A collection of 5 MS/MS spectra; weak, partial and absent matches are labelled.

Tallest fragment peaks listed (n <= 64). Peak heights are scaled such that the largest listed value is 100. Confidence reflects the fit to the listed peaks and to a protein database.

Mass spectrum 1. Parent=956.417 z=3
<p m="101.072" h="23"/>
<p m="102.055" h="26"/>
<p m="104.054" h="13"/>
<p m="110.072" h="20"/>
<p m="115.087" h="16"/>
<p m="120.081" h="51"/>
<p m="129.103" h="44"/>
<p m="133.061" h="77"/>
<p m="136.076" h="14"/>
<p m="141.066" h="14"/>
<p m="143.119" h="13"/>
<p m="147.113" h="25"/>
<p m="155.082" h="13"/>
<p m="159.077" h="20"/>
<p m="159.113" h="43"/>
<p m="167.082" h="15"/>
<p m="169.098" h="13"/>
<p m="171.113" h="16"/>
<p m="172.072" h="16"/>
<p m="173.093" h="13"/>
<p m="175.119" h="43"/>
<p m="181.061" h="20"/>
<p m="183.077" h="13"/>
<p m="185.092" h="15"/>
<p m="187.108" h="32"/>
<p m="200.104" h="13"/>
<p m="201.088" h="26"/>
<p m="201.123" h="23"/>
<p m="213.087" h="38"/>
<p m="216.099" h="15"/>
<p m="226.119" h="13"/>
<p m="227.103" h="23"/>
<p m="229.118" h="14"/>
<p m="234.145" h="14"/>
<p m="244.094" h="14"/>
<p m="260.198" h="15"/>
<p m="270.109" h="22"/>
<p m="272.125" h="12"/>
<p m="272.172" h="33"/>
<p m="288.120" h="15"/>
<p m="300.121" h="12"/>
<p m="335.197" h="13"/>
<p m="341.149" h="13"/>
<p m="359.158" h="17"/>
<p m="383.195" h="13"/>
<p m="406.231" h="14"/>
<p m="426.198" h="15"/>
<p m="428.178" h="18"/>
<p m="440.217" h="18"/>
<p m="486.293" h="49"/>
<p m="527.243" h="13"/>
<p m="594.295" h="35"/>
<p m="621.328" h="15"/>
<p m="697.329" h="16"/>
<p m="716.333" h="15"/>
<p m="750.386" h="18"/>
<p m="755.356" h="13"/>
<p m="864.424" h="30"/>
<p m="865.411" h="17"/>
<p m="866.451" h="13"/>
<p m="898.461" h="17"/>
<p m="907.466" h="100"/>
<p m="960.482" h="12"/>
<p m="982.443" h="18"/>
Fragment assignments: 102.055 (imm. E), 104.054 (imm. M), 120.081 (imm. F), 129.103 (y1-H2O), 141.066 (b2-H2O), 147.113 (y1), 159.077 (b2), 234.145 (y2), 270.109 (b3-H2O), 288.120 (b3), 335.197 (y3), 341.149 (b4-H2O), 359.158 (b4), 406.231 (y4), 440.217 (b5-H2O), 594.295 (y6), 750.386 (y8), 864.424 (y9)
Top candidate: GTEAVES[Phospho]EALSFGSEEEAVNGVGMATSK isolated at M+1 (prob. 35%) / GTEAVESEALS[Phospho]FGSEEEAVNGVGMATSK isolated at M+1 (prob. 30%) / GTEAVESEALSFGS[Phospho]EEEAVNGVGMATSK isolated at M+1 (prob. 15%) / GTEAVES[Phospho]EALSFGSEEEAVN[Deamidated]GVGMATSK (prob. 5%)

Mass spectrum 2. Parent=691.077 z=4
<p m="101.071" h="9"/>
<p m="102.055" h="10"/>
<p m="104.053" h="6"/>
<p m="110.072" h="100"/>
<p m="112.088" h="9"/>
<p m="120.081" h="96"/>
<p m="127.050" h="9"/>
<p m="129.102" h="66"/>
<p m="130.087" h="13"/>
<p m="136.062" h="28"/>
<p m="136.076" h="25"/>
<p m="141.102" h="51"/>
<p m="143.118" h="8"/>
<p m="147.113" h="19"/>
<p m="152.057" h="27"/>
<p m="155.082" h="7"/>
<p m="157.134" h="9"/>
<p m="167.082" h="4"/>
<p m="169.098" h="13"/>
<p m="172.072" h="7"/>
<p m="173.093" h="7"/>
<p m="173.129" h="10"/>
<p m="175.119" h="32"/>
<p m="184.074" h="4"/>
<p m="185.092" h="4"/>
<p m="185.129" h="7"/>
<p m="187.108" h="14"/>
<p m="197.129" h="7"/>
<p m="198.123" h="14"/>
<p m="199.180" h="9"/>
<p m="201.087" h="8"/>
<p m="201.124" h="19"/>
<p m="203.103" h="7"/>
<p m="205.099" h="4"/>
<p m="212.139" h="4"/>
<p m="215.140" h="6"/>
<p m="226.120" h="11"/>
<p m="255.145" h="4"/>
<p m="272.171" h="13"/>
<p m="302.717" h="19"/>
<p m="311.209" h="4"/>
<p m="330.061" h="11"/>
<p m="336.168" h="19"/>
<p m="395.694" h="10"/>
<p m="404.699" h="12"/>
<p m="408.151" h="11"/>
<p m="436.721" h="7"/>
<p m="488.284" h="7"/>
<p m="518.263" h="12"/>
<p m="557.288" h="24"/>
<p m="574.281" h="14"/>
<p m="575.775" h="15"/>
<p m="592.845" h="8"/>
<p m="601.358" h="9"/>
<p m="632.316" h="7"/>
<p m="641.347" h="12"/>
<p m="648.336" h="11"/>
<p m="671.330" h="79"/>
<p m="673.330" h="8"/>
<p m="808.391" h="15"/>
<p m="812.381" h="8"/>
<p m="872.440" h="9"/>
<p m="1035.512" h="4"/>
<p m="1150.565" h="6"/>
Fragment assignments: 102.055 (imm. E), 104.053 (imm. M), 110.072 (imm. H), 112.088 (imm. R-NH3), 169.098 (b2-H2O), 175.119 (y1), 187.108 (b2), 255.145 (y2-NH3), 272.171 (y2), 336.168 (y6^2+), 404.699 (y7^2+), 518.263 (y10^2+), 574.281 (y5), 575.775 (y11^2+), 632.316 (y12^2+), 671.330 (y6), 808.391 (y7), 1035.512 (y10)
Top candidate: VSSKIDVS[Phospho]DKTEELN[Deamidated]GAVHPGMNPR (prob. 90%)

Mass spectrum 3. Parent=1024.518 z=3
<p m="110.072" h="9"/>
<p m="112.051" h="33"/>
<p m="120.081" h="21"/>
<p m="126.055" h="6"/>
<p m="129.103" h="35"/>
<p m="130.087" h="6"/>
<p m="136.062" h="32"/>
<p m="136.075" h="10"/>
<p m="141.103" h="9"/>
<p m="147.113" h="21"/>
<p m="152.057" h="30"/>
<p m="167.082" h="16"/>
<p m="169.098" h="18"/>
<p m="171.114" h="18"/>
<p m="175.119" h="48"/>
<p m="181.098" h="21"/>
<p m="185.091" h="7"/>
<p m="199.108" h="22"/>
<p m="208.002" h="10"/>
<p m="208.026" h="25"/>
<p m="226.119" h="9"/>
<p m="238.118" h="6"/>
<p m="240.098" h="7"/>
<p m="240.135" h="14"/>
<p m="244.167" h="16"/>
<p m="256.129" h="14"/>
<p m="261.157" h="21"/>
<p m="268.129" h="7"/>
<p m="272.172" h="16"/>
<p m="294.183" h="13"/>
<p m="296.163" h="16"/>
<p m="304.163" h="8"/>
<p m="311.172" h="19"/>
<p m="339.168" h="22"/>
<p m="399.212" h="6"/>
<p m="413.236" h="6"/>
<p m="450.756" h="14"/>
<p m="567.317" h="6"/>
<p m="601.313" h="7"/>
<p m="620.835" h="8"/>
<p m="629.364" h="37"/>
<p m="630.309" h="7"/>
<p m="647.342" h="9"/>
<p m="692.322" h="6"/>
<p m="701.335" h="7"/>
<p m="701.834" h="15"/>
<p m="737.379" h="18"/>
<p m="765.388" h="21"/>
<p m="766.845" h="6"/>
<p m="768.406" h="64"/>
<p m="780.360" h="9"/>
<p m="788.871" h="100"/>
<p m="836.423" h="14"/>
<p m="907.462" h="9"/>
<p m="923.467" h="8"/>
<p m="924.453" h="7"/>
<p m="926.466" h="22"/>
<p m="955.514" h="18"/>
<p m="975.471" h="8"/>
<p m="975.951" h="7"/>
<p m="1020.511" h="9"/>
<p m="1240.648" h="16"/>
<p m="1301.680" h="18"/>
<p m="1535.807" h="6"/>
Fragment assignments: 129.103 (y1-H2O), 130.087 (y1-NH3), 147.113 (y1), 238.118 (PAS-H2O internal), 240.135 (APA internal), 256.129 (PAS internal), 261.157 (y2), 268.129 (b3-H2O), 296.163 (PPT internal), 311.172 (APAA internal), 601.313 (b6), 620.835 (y12^2+), 629.364 (y6), 768.406 (y15^2+), 923.467 (b10-H3PO4), 955.514 (y9), 1240.648 (y12), 1535.807 (y15)
Top candidate: STPTLTT[Phospho]APAAAVTTAPPTPSTPTQPASLNK isolated at M+1 (prob. 30%) / ST[Phospho]PTLTTAPAAAVTTAPPTPSTPTQPASLNK isolated at M+1 (prob. 15%) / S[Phospho]TPTLTTAPAAAVTTAPPTPSTPTQPASLNK isolated at M+1 (prob. 10%) / STPTLTTAPAAAVT[Phospho]TAPPTPSTPTQPASLNK isolated at M+1 (prob. 10%)

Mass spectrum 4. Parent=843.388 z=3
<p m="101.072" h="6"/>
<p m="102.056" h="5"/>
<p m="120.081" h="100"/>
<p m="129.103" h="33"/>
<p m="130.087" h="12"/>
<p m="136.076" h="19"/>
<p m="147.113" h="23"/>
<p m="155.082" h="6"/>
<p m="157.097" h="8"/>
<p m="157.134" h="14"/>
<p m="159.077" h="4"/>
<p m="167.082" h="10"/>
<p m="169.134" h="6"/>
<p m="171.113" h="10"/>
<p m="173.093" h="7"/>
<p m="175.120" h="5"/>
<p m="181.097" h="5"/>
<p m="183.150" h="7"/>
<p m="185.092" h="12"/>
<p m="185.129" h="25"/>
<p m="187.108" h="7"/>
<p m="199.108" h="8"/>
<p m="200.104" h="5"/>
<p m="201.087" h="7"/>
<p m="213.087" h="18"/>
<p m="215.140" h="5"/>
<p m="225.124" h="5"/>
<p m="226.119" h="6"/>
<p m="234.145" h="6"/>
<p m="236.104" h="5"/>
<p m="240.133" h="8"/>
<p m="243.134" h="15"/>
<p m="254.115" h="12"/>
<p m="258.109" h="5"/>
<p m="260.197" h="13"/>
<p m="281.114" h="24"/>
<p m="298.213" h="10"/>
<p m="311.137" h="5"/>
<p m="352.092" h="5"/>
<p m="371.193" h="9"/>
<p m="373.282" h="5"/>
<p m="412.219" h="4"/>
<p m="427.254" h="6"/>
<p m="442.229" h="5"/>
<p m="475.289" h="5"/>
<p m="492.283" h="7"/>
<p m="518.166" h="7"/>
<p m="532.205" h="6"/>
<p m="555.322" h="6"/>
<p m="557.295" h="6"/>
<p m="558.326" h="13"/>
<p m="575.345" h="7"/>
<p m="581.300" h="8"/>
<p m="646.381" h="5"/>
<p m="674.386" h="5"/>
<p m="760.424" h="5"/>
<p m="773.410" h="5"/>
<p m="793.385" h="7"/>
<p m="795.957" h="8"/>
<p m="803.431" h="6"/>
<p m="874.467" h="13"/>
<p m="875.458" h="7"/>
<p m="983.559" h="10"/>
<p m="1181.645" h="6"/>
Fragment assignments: 101.072 (imm. Q), 102.056 (imm. E), 129.103 (y1-H2O), 130.087 (y1-NH3), 136.076 (imm. Y), 147.113 (y1), 157.134 (a2), 185.129 (b2), 260.197 (y2), 298.213 (b3), 352.092 (PSS[Phospho] internal), 371.193 (LEQ internal), 373.282 (y3), 427.254 (b4), 555.322 (b5), 575.345 (y5), 646.381 (y6), 760.424 (y7), 874.467 (y8)
Top candidate: ALLEQPSS[Phospho]PSYDADVNNASDLIK isolated at M+1 (prob. 55%) / ALLEQPSSPS[Phospho]YDADVNNASDLIK isolated at M+1 (prob. 15%) / ALLEQPS[Phospho]SPSYDADVNNASDLIK isolated at M+1 (prob. 15%) / ALLEQPSSPSY[Phospho]DADVNNASDLIK isolated at M+1 (prob. 10%)

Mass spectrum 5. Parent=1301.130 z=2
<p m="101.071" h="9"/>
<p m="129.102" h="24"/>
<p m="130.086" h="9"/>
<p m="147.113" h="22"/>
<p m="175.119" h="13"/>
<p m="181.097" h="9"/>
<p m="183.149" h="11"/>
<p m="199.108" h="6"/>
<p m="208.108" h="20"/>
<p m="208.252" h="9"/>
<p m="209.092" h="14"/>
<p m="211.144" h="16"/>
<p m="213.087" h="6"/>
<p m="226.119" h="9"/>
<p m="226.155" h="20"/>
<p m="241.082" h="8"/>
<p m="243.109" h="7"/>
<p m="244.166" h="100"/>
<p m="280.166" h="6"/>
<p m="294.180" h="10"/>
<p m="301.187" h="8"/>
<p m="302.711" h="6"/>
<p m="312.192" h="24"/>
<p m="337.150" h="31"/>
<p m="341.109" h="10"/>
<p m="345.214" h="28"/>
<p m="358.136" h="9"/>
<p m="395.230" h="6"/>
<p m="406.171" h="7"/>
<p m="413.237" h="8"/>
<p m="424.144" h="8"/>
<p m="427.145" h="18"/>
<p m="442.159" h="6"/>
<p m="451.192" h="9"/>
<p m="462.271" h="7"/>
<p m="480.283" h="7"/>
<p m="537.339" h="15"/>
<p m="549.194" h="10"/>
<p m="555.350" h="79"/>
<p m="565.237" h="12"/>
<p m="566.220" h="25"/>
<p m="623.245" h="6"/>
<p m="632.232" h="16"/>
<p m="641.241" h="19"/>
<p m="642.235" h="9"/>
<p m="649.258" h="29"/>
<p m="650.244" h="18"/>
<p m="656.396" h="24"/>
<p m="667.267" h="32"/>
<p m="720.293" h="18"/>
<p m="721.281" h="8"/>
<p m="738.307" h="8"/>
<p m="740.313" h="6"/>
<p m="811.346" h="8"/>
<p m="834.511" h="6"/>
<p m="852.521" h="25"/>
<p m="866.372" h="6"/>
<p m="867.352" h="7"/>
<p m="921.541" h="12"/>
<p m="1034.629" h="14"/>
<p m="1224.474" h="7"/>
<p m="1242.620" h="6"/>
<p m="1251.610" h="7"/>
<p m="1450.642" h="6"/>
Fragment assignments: 101.071 (a1), 129.102 (y1-H2O), 130.086 (y1-NH3), 147.113 (y1), 181.097 (TP-H2O internal), 183.149 (PL-CO internal), 199.108 (TP internal), 208.108 (b2-H2O), 209.092 (b2-NH3), 211.144 (PL internal), 226.119 (b2), 226.155 (y2-H2O), 243.109 (QN internal), 244.166 (y2), 294.180 (TPL-H2O internal), 312.192 (TPL internal), 337.150 (b3-NH3), 345.214 (y3), 358.136 (QND internal), 395.230 (PVTP internal), 413.237 (TPLT internal), 451.192 (b4-NH3), 537.339 (y5-H2O), 555.350 (y5), 565.237 (b5-H2O), 566.220 (b5-NH3), 656.396 (y6), 667.267 (b6-NH3), 738.307 (b7-NH3), 834.511 (y8-H2O), 852.521 (y8), 866.372 (b8-H2O), 867.352 (b8-NH3), 921.541 (y9-H3PO4), 1034.629 (y10-H3PO4), 1224.474 (b12-H2O), 1450.642 (b14-H2O)
Top candidate: QPQNDTAEAGDDLIIS[Phospho]PVTPLTPK isolated at M+1 (prob. 90%)

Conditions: In terms of species, the sample is from Neurospora crassa. Protease: trypsin. Spectra from Q Exactive.